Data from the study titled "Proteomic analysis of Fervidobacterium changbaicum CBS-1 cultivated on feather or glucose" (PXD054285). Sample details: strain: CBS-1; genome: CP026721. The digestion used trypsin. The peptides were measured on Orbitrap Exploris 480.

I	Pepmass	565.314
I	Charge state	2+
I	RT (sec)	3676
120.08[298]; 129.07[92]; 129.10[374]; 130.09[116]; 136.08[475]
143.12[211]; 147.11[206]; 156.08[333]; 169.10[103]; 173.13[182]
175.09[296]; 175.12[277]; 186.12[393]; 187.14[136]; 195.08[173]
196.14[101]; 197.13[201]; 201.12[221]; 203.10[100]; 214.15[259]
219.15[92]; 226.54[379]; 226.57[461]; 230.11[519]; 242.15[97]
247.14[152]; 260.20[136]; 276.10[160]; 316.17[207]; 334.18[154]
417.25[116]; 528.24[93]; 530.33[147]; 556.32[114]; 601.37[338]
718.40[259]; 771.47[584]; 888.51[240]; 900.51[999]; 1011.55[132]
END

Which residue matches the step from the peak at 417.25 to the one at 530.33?
The residue matching the gap of 113.08 is leucine or isoleucine (L/I), residue mass 113.08.

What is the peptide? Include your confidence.
TQEGLALLER
Match confidence: 99%

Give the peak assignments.
900.51: y8, 771.47: y7, 230.11: b2, 601.37: y5, 175.12: y1, 530.33: y4, 1011.55: y9-NH3, 417.25: y3, 242.15: internal GLA